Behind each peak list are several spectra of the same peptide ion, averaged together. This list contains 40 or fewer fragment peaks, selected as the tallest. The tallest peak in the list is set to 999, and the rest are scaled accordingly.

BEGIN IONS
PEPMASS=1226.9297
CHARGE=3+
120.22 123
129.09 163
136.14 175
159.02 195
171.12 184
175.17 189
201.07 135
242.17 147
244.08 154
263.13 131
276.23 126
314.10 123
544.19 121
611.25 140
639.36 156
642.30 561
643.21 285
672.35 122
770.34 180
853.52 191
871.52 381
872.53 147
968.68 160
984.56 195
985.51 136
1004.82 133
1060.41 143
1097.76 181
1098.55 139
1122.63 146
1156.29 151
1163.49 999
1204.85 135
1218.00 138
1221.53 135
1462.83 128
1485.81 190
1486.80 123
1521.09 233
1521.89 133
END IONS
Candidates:
* VVDSTHPGFSAGDVVSGMTGWEDYSLITKPEQLR (good)
PTMs: none; Explained intensity: 51%; Stretches of unproven order: V1-D3, S4-H6, P7-M18, T19-E22, D23-S25, P30-L33
Labelled peaks:
- y1, 175.17
- y5, 642.30
- y6, 770.34
- y7, 871.52
- y8, 984.56
- y9, 1097.76
- y12, 1462.83
- y16^2, 968.68
- y28^2, 1521.09
- y31^3, 1122.63
- b3, 314.10
- b6, 639.36
- y7-H2O, 853.52
- a2, 171.12
- imm(F), 120.22
- imm(Y), 136.14
- imm(W), 159.02
- y5+i, 643.21
- y8+i, 985.51

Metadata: Organism: Zea mays. Note that fragmentation was by HCD. Expect fragment mass errors of up to 0.5 m/z.